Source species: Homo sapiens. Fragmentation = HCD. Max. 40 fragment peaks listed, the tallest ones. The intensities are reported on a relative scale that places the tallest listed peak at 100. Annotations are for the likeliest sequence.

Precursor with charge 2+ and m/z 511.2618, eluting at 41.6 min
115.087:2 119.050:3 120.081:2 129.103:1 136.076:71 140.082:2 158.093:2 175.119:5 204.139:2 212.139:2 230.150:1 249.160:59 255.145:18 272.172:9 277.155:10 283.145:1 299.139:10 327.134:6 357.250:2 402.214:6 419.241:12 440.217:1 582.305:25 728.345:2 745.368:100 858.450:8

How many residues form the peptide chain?
Peptide length = 7 residues.

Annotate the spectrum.
mz,ion
175.119,y1
272.172,y2
419.241,y3
582.305,y4
745.368,y5
858.450,y6
277.155,b2
440.217,b3
158.093,y1-NH3
255.145,y2-NH3
402.214,y3-NH3
283.145,y4-NH3 2+
728.345,y5-NH3
249.160,a2
299.139,int(YY-CO)
327.134,int(YY)
120.081,imm(F)
136.076,imm(Y)

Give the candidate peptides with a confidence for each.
{"YIYYFPR": 0.99}

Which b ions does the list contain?
b2 and b3.

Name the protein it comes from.
Chromodomain-helicase-DNA-binding protein 1-like (CHD1L, Q86WJ1), residues 871 to 877.

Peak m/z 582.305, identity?
At m/z 582.305: y4, corresponding to the last 4 residues (YFPR), charge 1+.